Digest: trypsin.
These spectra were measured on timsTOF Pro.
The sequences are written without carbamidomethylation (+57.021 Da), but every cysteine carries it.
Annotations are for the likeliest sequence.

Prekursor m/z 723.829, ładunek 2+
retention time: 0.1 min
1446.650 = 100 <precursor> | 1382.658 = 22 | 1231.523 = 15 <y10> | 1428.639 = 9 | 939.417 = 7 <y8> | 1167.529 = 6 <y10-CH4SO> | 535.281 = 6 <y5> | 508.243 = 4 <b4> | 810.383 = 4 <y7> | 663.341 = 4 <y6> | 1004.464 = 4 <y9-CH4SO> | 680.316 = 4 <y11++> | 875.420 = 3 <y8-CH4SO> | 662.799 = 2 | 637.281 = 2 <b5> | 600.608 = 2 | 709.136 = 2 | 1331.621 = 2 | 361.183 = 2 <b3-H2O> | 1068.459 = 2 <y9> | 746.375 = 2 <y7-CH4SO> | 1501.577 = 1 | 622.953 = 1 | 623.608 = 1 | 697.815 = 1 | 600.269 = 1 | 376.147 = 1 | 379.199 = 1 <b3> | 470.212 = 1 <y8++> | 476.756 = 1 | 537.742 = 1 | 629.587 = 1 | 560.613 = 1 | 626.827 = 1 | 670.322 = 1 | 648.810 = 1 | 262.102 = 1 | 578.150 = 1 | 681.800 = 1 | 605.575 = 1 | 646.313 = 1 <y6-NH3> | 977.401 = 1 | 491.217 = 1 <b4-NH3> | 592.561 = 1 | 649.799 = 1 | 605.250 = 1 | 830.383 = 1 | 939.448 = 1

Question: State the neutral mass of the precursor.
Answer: In daltons, 1445.643, from (m/z − 1.00728) × 2.

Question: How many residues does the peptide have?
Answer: 12 residues long.

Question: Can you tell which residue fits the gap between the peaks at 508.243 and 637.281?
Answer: Gap of 129.038 observed, consistent with residue mass 129.043 for glutamate (E).

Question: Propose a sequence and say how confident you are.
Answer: SKYEEM(ox)QTSATR
Confidence: very high
Other possibilities: none found